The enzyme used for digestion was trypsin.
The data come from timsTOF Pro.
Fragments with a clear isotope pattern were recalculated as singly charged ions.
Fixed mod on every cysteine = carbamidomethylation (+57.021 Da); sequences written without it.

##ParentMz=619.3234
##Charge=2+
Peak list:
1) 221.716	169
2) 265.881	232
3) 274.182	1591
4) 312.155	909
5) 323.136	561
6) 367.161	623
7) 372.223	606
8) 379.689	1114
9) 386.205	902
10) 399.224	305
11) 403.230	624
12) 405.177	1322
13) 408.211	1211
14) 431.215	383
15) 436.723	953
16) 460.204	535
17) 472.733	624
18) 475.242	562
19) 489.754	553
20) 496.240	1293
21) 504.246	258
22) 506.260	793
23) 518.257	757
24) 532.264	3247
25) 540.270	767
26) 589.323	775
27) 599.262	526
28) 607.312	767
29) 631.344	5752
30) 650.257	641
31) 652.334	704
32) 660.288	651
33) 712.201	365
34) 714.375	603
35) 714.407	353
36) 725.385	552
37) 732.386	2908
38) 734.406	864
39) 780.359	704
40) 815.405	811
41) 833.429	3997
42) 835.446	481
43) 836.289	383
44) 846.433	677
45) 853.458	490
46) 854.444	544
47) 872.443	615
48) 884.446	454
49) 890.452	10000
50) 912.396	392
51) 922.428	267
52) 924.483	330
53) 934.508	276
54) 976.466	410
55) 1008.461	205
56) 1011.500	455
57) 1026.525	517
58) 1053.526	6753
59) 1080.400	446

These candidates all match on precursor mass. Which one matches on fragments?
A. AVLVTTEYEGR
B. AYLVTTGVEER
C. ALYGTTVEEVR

The peptide is ALYGTTVEEVR (C). Matched b and y ions per candidate: 1 for A, 2 for B and 10 for C.

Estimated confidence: 99%
Peak assignments: y2 274.182, y3-NH3 386.205, y3 403.230, y7-H2O^2 408.211, int(TTVE) 431.215, y8-H2O^2 436.723, b5 506.260, y9-H2O^2 518.257, y4 532.264, b6 607.312, y5 631.344, y6-H2O 714.375, y6 732.386, y7 833.429, y8-H2O 872.443, y8 890.452, y9 1053.526